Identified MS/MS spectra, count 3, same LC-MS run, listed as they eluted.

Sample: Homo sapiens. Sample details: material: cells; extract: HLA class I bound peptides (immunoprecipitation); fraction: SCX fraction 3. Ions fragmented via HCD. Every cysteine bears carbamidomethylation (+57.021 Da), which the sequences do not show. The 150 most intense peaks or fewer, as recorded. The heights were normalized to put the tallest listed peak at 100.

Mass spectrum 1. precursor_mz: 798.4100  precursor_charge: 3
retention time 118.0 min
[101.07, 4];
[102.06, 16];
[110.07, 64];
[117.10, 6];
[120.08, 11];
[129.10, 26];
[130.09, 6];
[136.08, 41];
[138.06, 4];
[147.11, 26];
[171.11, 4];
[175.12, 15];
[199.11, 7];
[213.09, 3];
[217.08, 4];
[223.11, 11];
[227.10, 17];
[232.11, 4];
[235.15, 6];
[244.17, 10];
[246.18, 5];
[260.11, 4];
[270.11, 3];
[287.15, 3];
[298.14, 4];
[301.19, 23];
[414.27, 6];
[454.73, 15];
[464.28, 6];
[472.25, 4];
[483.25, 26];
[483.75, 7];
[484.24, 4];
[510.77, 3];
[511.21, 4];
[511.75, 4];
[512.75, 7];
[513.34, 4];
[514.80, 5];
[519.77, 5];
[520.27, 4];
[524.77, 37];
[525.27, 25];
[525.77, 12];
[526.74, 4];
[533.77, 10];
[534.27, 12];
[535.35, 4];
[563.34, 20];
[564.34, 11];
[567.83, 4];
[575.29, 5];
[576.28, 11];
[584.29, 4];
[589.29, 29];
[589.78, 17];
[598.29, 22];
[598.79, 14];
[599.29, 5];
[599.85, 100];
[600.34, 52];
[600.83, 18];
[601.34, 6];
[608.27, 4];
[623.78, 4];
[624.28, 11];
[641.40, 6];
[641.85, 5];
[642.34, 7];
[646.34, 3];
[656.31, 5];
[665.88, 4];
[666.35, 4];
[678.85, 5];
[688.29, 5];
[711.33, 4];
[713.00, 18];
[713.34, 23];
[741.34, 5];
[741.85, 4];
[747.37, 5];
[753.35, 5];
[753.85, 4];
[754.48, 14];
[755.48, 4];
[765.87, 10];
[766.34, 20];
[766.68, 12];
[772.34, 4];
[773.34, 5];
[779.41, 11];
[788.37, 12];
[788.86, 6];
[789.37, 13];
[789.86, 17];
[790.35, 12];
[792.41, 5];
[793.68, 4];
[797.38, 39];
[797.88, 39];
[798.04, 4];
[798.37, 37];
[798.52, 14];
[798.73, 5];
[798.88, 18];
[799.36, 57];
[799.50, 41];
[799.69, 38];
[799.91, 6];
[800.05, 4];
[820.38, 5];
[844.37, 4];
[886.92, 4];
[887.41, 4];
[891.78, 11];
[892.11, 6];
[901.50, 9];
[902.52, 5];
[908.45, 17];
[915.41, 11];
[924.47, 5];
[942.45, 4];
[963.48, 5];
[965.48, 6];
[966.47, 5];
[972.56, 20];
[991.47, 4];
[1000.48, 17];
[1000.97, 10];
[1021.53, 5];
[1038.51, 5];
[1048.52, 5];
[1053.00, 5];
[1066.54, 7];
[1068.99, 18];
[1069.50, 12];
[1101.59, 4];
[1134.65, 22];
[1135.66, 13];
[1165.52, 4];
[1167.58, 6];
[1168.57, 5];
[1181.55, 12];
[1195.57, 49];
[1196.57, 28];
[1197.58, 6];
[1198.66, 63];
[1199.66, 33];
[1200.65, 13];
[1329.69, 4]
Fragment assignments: 147.11 [y1 +K], 244.17 [y2 +P], 301.19 [y3 +G], 414.27 [y4 +L], 513.34 [y5 +V], 641.40 [y6 +Q], 754.48 [y7 +L], 972.56 [y9 +AM[Oxidation]], 1101.59 [y10 +E], 1198.66 [y11 +P], 464.28 [b4], 563.34 [b5 +V], 779.41 [b7 +SE], 908.45 [b8 +E], 454.73 [b8++], 965.48 [b9 +G], 483.25 [b9++], 1066.54 [b10 +T], 533.77 [b10++], 1195.57 [b11 +E], 598.29 [b11++], 711.33 [b13++ +PE], 820.38 [b15++ +AM[Oxidation]], 129.10 [y1-H2O], 130.09 [y1-NH3], 1134.65 [y11-CH4SO], 1048.52 [b10-H2O], 524.77 [b10-H2O++], 589.29 [b11-H2O++], 1038.51 [b19-NH3++], 1167.58 [a11], 792.41 [p-H2O+++], 171.11 [int(LG)], 199.11 [int(EP-CO)], 217.08 [int(SE)], 227.10 [int(EP)], 298.14 [int(PEA)], 101.07 [imm. Q], 102.06 [imm. E], 110.07 [imm. H], 483.75 [b9++ M+1], 484.24 [b9++ M+2], 525.27 [b10-H2O++ M+1], 525.77 [b10-H2O++ M+2], 564.34 [b5 M+1], 589.78 [b11-H2O++ M+1], 598.79 [b11++ M+1], 599.29 [b11++ M+2], 755.48 [y7 M+1], 1135.66 [y11-CH4SO M+1], 1196.57 [b11 M+1], 1197.58 [b11 M+2], 1199.66 [y11 M+1], 1200.65 [y11 M+2]
Peptide candidates:
- ARVHVSEEGTEPEAM[Oxidation]LQVLGPK - 0.99
Modified residues: oxidation on M15; Backbone bonds with an ion: 16 of 21; Protein match: Gelsolin (GSN, P06396); Location: 256-277; Organism: Homo sapiens

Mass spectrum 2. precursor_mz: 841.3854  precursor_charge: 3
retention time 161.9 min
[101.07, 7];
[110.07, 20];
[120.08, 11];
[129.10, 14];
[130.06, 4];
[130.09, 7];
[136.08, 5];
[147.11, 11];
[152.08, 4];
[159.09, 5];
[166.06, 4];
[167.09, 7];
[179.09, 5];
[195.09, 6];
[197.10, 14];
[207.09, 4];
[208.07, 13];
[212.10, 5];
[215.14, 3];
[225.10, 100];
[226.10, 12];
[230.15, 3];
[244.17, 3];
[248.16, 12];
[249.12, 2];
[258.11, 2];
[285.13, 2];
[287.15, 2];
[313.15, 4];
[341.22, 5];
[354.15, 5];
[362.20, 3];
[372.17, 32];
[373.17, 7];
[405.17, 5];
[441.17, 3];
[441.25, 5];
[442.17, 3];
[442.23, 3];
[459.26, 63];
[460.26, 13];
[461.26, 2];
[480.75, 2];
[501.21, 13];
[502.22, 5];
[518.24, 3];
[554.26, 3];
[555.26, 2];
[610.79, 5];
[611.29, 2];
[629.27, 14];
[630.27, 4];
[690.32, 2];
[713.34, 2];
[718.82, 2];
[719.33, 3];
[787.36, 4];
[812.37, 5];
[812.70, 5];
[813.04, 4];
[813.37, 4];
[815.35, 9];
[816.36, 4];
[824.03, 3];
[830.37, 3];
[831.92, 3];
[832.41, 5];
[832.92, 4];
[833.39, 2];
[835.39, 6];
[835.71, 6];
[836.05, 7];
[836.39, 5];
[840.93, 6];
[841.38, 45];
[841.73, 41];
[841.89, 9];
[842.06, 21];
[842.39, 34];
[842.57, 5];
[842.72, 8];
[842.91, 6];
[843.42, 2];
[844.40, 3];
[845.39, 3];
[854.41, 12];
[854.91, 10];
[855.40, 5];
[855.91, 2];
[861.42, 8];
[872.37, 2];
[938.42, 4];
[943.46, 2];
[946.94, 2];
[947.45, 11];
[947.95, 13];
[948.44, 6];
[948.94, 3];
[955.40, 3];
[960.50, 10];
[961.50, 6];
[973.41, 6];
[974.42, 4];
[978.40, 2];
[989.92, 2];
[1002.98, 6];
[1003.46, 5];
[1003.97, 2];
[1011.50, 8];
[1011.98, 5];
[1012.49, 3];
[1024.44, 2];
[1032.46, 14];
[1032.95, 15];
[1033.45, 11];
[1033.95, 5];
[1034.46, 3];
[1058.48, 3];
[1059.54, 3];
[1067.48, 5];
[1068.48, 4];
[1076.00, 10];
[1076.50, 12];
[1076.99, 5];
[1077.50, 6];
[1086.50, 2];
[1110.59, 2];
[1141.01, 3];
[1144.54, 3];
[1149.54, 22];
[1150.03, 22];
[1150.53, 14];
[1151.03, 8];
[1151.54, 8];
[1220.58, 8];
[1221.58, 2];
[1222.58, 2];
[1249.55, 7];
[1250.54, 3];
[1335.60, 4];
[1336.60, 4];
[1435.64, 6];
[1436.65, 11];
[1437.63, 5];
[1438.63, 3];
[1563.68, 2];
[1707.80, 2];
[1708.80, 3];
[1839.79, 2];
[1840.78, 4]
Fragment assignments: 147.11 [y1 +K], 248.16 [y2 +T], 1220.58 [y10], 610.79 [y10++], 1335.60 [y11 +D], 1436.65 [y12 +T], 718.82 [y12++], 1707.80 [y15 +GTL], 854.41 [y15++], 947.45 [y16++ +W], 1076.00 [y18++ +EQ], 1149.54 [y19++ +F], 812.37 [y20+++ +H], 225.10 [b2 +SH], 372.17 [b3 +F], 501.21 [b4 +E], 629.27 [b5 +Q], 815.35 [b6 +W], 872.37 [b7 +G], 973.41 [b8 +T], 1086.50 [b9 +L], 129.10 [y1-H2O], 130.09 [y1-NH3], 230.15 [y2-H2O], 442.23 [y4-H2O], 844.40 [y7-H2O], 845.39 [y7-NH3], 943.46 [y8-H2O], 1002.98 [y17-NH3++], 1067.48 [y18-NH3++], 1141.01 [y19-NH3++], 207.09 [b2-H2O], 354.15 [b3-H2O], 955.40 [b8-H2O], 197.10 [a2], 787.36 [a6], 835.39 [p-H2O+++], 841.38 [p+++], 215.14 [int(TL)], 258.11 [int(EQ)], 285.13 [int(HF)], 405.17 [int(FEQ)], 101.07 [imm. Q], 110.07 [imm. H], 120.08 [imm. F], 159.09 [imm. W], 226.10 [b2 M+1], 373.17 [b3 M+1], 502.22 [b4 M+1], 611.29 [y10++ M+1], 630.27 [b5 M+1], 812.70 [y20+++ M+1], 813.04 [y20+++ M+2], 813.37 [y20+++ M+3], 816.36 [b6 M+1], 835.71 [p-H2O+++ M+1], 836.05 [p-H2O+++ M+2], 854.91 [y15++ M+1], 855.40 [y15++ M+2], 855.91 [y15++ M+3], 947.95 [y16++ M+1], 974.42 [b8 M+1], 1076.50 [y18++ M+1], 1150.03 [y19++ M+1], 1150.53 [y19++ M+2], 1151.03 [y19++ M+3], 1221.58 [y10 M+1], 1222.58 [y10 M+2], 1336.60 [y11 M+1], 1708.80 [y15 M+1]
Peptide candidates:
- SHFEQWGTLTDCVVMRDPN[Deamidated]TK - 0.99
Modified residues: deamidation on N19; Backbone bonds with an ion: 13 of 20

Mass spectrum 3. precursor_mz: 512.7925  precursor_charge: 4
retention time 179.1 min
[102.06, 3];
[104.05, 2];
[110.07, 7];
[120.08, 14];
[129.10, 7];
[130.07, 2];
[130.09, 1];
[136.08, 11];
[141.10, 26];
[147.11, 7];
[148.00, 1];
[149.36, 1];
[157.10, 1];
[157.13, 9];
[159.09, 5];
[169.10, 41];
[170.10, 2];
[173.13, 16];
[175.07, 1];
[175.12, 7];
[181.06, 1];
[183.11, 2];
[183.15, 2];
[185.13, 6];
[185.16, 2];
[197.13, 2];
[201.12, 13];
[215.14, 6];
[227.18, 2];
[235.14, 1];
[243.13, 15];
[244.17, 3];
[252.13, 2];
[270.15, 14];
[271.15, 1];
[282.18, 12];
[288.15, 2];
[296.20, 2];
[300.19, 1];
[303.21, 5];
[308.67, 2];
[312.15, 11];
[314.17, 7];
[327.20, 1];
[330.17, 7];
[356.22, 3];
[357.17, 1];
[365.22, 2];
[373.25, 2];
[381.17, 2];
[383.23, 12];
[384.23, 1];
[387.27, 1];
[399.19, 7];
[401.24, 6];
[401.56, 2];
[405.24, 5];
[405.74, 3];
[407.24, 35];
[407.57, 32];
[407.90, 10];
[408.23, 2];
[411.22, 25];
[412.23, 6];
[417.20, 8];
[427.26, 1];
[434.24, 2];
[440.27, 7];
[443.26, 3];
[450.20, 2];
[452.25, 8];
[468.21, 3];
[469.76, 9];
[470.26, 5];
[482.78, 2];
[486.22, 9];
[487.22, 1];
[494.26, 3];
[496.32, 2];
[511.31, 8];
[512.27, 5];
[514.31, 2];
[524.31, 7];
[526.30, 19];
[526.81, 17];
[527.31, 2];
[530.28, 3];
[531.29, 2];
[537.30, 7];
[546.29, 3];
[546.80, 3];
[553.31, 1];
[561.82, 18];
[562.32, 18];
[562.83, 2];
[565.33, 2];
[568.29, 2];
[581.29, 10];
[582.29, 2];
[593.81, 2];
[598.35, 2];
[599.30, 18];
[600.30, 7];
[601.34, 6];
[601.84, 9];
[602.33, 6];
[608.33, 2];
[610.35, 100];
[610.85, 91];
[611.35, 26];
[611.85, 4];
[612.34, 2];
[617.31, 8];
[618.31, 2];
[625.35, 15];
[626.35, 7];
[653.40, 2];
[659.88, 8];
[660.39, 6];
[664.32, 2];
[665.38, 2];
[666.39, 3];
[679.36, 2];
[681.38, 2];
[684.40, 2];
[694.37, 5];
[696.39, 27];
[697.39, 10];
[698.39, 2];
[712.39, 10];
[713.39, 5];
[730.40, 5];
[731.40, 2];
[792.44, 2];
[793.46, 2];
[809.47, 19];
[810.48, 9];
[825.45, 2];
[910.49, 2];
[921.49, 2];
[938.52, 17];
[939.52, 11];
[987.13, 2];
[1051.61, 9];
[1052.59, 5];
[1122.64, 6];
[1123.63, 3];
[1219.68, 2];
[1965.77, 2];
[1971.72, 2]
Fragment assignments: 147.11 [y1 +K], 303.21 [y2 +R], 440.27 [y3 +H], 625.35 [y5 +NA], 696.39 [y6 +A], 809.47 [y7 +I], 405.24 [y7++], 938.52 [y8 +E], 469.76 [y8++], 1051.61 [y9 +L], 526.30 [y9++], 1122.64 [y10 +A], 561.82 [y10++], 1219.68 [y11 +P], 610.35 [y11++], 407.24 [y11+++], 659.88 [y12++ +V], 201.12 [b2 +IS], 288.15 [b3 +S], 401.24 [b4 +I], 530.28 [b5 +Q[Deamidated]], 617.31 [b6 +S], 730.40 [b7 +I], 129.10 [y1-H2O], 130.09 [y1-NH3], 608.33 [y5-NH3], 679.36 [y6-NH3], 792.44 [y7-NH3], 921.49 [y8-NH3], 553.31 [y10-NH3++], 601.34 [y11-H2O++], 183.11 [b2-H2O], 270.15 [b3-H2O], 383.23 [b4-H2O], 599.30 [b6-H2O], 712.39 [b7-H2O], 173.13 [a2], 373.25 [a4], 141.10 [int(PA-CO)], 157.13 [int(AL-CO)], 169.10 [int(PA)], 175.07 [int(SS)], 185.13 [int(AL)], 197.13 [int(VP)], 215.14 [int(IQ[Deamidated]-CO)], 243.13 [int(IQ[Deamidated])], 282.18 [int(PAL)], 300.19 [int(SIV)], 312.15 [int(SIQ[Deamidated]-H2O)], 314.17 [int(ALE)], 330.17 [int(SIQ[Deamidated])], 356.22 [int(LEI)], 411.22 [int(PALE)], 417.20 [int(SSIQ[Deamidated])], 524.31 [int(PALEI)], 102.06 [imm. E], 110.07 [imm. H], 170.10 [int(PA) M+1], 271.15 [b3-H2O M+1], 384.23 [b4-H2O M+1], 405.74 [y7++ M+1], 407.57 [y11+++ M+1], 407.90 [y11+++ M+2], 412.23 [int(PALE) M+1], 470.26 [y8++ M+1], 526.81 [y9++ M+1], 527.31 [y9++ M+2], 562.32 [y10++ M+1], 562.83 [y10++ M+2], 600.30 [b6-H2O M+1], 610.85 [y11++ M+1], 611.35 [y11++ M+2], 611.85 [y11++ M+3], 618.31 [b6 M+1], 660.39 [y12++ M+1], 697.39 [y6 M+1], 698.39 [y6 M+2], 713.39 [b7-H2O M+1], 731.40 [b7 M+1], 810.48 [y7 M+1], 939.52 [y8 M+1], 1123.63 [y10 M+1]
Peptide candidates:
- ISSIQ[Deamidated]SIVPALEIANAHRK - 0.99
Modified residues: deamidation on Q5; Backbone bonds with an ion: 16 of 18; Protein match: 60 kDa heat shock protein, mitochondrial (HSPD1, P10809); Location: 251-269; Organism: Homo sapiens